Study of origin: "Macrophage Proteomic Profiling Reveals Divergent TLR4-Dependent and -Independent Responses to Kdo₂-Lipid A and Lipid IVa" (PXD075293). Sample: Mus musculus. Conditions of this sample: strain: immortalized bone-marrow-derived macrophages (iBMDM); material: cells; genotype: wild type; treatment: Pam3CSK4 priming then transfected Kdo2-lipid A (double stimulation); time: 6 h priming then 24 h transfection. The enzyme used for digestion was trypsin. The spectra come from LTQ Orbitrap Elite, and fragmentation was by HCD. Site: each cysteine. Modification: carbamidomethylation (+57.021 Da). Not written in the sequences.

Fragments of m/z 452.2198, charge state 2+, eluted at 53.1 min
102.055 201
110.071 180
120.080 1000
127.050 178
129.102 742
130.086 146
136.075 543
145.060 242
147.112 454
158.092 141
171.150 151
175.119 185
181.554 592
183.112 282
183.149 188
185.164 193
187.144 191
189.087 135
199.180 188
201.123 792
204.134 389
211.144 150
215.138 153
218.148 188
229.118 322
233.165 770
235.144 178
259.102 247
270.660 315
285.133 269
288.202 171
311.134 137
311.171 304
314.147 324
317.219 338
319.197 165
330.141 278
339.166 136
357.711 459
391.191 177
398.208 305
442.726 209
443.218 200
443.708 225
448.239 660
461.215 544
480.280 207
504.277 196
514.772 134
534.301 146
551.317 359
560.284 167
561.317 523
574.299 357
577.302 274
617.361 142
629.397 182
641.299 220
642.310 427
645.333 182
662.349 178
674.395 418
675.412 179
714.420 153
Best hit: SGNALFHAS
Estimated probability: 0.98
Modifications: none | Molecular formula: C39H58N12O13 | Precursor error: +0.5 ppm | Matched intensity: 22% | Source protein: Eukaryotic translation initiation factor 3 subunit A (Eif3a, P23116) | Location: 286-294 | Taxon: Mus musculus | Observed mass: 902.425 Da | Cleavage: one end was not made by the enzyme | Order taken from the database: S1-G2, H7-S9
Annotation:
102.055 201 "unassigned"
110.071 180 "imm H"
120.080 1000 "imm F"
127.050 178 "b2-H2O"
129.102 742 "unassigned"
130.086 146 "unassigned"
136.075 543 "unassigned"
145.060 242 "b2"
147.112 454 "unassigned"
158.092 141 "unassigned"
171.150 151 "unassigned"
175.119 185 "unassigned"
181.554 592 "unassigned"
183.112 282 "unassigned"
183.149 188 "unassigned"
185.164 193 "unassigned"
187.144 191 "unassigned"
189.087 135 "unassigned"
199.180 188 "unassigned"
201.123 792 "unassigned"
204.134 389 "unassigned"
211.144 150 "unassigned"
215.138 153 "unassigned"
218.148 188 "unassigned"
229.118 322 "unassigned"
233.165 770 "unassigned"
235.144 178 "unassigned"
259.102 247 "b3"
270.660 315 "unassigned"
285.133 269 "unassigned"
288.202 171 "unassigned"
311.134 137 "unassigned"
311.171 304 "unassigned"
314.147 324 "y3"
317.219 338 "unassigned"
319.197 165 "unassigned"
330.141 278 "b4"
339.166 136 "unassigned"
357.711 459 "unassigned"
391.191 177 "b8-NH3 2+"
398.208 305 "unassigned"
442.726 209 "unassigned"
443.218 200 "b5"
443.708 225 "prec-NH3 2+"
448.239 660 "unassigned"
461.215 544 "y4"
480.280 207 "unassigned"
504.277 196 "unassigned"
514.772 134 "unassigned"
534.301 146 "unassigned"
551.317 359 "unassigned"
560.284 167 "unassigned"
561.317 523 "unassigned"
574.299 357 "y5"
577.302 274 "unassigned"
617.361 142 "unassigned"
629.397 182 "unassigned"
641.299 220 "unassigned"
642.310 427 "unassigned"
645.333 182 "y6"
662.349 178 "unassigned"
674.395 418 "unassigned"
675.412 179 "unassigned"
714.420 153 "unassigned"